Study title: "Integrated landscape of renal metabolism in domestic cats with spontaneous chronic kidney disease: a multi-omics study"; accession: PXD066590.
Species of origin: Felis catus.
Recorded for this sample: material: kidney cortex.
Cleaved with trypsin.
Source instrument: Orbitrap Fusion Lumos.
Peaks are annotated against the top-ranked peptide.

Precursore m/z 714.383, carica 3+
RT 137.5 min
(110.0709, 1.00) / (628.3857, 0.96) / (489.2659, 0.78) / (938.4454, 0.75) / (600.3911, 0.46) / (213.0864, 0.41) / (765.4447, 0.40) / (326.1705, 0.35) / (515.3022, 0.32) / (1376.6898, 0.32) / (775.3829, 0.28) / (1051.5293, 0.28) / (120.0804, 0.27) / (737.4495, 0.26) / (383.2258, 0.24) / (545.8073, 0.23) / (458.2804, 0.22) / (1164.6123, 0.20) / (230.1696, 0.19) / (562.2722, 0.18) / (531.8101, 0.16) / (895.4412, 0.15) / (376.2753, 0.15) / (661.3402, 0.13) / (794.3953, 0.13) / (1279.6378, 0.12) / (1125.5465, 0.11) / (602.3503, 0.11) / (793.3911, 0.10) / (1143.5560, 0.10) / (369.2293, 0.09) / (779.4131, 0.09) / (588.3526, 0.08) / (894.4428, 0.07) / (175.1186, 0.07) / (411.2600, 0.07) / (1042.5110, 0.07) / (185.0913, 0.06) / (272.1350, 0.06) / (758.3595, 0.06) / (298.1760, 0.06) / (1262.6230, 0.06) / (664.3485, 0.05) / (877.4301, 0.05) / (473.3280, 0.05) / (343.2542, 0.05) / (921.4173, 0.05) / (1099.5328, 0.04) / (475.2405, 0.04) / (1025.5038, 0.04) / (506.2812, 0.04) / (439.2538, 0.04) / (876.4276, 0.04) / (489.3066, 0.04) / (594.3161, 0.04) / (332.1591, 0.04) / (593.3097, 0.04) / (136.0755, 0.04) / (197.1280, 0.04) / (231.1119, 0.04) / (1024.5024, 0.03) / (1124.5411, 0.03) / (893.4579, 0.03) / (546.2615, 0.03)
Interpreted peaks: y_1 +R at 175.1186; y_3 +WN at 475.2405; y_4 +S at 562.2722; y_5 +V at 661.3402; y_6 +N at 775.3829; y_7 +Y at 938.4454; y_8 +I at 1051.5293; y_9 +L at 1164.6123; y_10 +D at 1279.6378; y_11 +P at 1376.6898; b_1 +(tmt)-L at 343.2542; b_2 +D at 458.2804; b_3 +G at 515.3022; b_4 +L at 628.3857; b_5 +H at 765.4447; b_5^2 at 383.2258; b_7^2 +PD at 489.2659; b_8^2 +L at 545.8073; b_9^2 +I at 602.3503; y_2-NH3 at 272.1350; y_6-NH3 at 758.3595; y_7-NH3 at 921.4173; y_10-NH3 at 1262.6230; a_4 at 600.3911; a_5 at 737.4495; internal-PD-CO at 185.0913; internal-PD at 213.0864; internal-PDL at 326.1705; internal-PDLI at 439.2538; Imm-H at 110.0709; Imm-Y at 136.0755; tag ion at 230.1696
Peptide: (tmt)-LDGLHPDLIYNVSWNR
Probability correct: 99%
Intensity explained: 79%
Bonds covered: 14 of 15
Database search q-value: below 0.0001
Source protein: Coronin (CORO1B, A0ABI8A6A9)
Taxon: Felis catus
Observed mass: 2140.127 Da